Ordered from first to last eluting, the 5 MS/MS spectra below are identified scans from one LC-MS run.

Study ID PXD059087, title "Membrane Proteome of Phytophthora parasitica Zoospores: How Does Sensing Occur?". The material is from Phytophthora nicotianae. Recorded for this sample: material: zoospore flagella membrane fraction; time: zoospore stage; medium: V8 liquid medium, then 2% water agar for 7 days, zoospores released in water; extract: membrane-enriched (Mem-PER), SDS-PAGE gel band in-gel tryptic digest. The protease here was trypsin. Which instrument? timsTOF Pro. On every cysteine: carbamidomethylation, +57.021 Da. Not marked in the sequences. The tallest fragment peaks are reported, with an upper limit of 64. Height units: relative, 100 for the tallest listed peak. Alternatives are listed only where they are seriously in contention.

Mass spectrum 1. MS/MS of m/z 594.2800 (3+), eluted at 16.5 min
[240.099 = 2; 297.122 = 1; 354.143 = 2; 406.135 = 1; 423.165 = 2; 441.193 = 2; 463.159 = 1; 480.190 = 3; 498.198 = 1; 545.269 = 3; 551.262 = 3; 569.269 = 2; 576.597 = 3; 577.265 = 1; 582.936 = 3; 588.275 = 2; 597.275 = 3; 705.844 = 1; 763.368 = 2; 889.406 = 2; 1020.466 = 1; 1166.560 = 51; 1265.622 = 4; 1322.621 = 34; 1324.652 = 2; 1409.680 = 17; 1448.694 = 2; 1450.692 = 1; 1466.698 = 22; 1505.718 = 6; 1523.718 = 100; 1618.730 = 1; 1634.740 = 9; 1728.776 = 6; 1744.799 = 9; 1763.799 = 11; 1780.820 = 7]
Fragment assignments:
m/z 1166.560: y9
m/z 1265.622: y10
m/z 1409.680: y12
m/z 1466.698: y13
m/z 1523.718: y14
m/z 551.262: y15+++
m/z 1634.740: b15
m/z 1448.694: y13-H2O
m/z 1505.718: y14-H2O
m/z 240.099: b2-H2O
m/z 297.122: b3-H2O
m/z 354.143: b4-H2O
m/z 498.198: b6-H2O
m/z 597.275: b12-H2O++
m/z 588.275: prec-H2O+++
m/z 1780.820: prec
Best hit: EQGGSGVPLDRDEYMK
Assignment confidence: highly likely, 90%
Also possible: none found
PTMs: none | Calculated mass: 1779.8098 Da | Share of listed intensity explained: 71% | Observed mass: 1779.818 Da

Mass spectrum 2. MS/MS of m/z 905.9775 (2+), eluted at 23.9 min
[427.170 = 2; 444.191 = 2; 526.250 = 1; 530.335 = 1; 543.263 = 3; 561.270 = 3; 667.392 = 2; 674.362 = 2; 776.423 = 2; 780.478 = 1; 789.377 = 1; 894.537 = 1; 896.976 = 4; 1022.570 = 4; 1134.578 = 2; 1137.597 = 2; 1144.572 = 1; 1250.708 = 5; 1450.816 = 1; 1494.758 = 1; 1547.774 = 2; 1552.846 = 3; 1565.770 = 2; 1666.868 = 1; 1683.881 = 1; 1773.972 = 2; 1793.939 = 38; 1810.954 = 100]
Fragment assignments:
m/z 530.335: y5
m/z 667.392: y6
m/z 780.478: y7
m/z 1022.570: y9
m/z 1137.597: y10
m/z 1250.708: y11
m/z 1450.816: y13
m/z 776.423: y14++
m/z 561.270: b5
m/z 674.362: b6
m/z 789.377: b7
m/z 1144.572: b10
m/z 1494.758: b13
m/z 1565.770: b14
m/z 444.191: b4-H2O
m/z 543.263: b5-H2O
m/z 1547.774: b14-H2O
m/z 896.976: prec-H2O++
m/z 1810.954: prec
Best hit: QMTTVLDQNIHNVAVK
Assignment confidence: almost certain, 99%
Also possible: none found
PTMs: none | Calculated mass: 1809.9407 Da | Share of listed intensity explained: 73% | Observed mass: 1809.940 Da

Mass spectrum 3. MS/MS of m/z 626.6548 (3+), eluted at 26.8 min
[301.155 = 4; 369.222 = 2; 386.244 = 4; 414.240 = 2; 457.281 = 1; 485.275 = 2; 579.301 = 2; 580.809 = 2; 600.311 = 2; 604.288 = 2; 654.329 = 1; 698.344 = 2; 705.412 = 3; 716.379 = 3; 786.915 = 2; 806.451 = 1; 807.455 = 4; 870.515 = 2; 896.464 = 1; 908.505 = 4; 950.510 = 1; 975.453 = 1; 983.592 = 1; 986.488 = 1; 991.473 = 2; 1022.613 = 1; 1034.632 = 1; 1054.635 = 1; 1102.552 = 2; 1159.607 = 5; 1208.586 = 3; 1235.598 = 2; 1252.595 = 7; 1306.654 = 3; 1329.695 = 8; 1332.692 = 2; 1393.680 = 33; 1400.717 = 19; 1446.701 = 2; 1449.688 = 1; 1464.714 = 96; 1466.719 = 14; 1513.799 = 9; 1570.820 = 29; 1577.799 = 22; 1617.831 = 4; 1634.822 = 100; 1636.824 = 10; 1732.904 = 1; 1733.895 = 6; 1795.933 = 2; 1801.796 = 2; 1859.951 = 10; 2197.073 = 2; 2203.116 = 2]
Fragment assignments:
m/z 716.379: y6
m/z 1159.607: y10
m/z 1306.654: y11
m/z 1393.680: y12
m/z 1464.714: y13
m/z 1577.799: y14
m/z 1634.822: y15
m/z 1733.895: y16
m/z 301.155: b4
m/z 414.240: b5
m/z 485.275: b6
m/z 986.488: y8-NH3
m/z 1400.717: y13-CH4SO
m/z 1446.701: y13-H2O
m/z 1513.799: y14-CH4SO
m/z 1570.820: y15-CH4SO
m/z 386.244: a5
m/z 457.281: a6
Best hit: SGVGIASM[+15.9949]GVMRPELAMR
Assignment confidence: highly likely, 85%
Also possible: none found
PTMs: oxidation on M8 | Calculated mass: 1876.9321 Da | Share of listed intensity explained: 76% | Observed mass: 1876.943 Da

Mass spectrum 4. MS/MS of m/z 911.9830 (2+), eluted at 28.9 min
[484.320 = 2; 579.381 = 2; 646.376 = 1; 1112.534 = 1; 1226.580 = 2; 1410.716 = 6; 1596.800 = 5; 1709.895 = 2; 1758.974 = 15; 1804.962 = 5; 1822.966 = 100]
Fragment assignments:
m/z 646.376: y5
m/z 1112.534: y9
m/z 1226.580: y10
m/z 1410.716: y12
m/z 1596.800: y14
m/z 1709.895: y15
m/z 484.320: b5
m/z 579.381: b6-H2O
m/z 1822.966: prec
Best hit: LLSVAINGM[+15.9949]FDKEELK
Assignment confidence: highly likely, 90%
Also possible: none found
PTMs: oxidation on M9 | Calculated mass: 1821.9546 Da | Share of listed intensity explained: 86% | Observed mass: 1821.951 Da

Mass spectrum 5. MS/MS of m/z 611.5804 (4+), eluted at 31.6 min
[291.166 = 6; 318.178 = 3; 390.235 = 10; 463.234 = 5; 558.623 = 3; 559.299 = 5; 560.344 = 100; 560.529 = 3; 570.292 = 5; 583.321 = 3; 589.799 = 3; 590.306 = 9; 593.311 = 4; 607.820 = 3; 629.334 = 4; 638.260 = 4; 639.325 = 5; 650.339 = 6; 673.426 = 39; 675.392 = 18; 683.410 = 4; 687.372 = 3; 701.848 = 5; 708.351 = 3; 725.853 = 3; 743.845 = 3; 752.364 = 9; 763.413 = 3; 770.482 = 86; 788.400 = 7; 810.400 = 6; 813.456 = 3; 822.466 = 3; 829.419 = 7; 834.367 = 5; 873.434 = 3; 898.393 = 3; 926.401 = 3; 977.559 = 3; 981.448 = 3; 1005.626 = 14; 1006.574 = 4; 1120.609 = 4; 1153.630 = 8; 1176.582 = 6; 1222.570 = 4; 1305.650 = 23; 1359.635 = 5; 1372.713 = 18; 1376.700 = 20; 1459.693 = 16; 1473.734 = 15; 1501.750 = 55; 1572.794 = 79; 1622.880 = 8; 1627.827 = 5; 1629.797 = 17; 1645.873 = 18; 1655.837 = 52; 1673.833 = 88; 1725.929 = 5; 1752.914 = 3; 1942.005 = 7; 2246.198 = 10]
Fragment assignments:
m/z 291.166: y3
m/z 390.235: y4
m/z 560.344: y6
m/z 673.426: y7
m/z 770.482: y8
m/z 590.306: y17+++
m/z 463.234: b4
m/z 675.392: b6
m/z 822.466: b7
m/z 1006.574: b9
m/z 1120.609: b10
m/z 629.334: b11++
m/z 1372.713: b12
m/z 1501.750: b13
m/z 1572.794: b14
m/z 1673.833: b15
m/z 558.623: b15+++
m/z 1655.837: b15-H2O
Best hit: VPHELVFLANHDEATPIGLVGSK
Assignment confidence: almost certain, 99%
Also possible: none found
PTMs: none | Calculated mass: 2442.2907 Da | Share of listed intensity explained: 66% | Observed mass: 2442.292 Da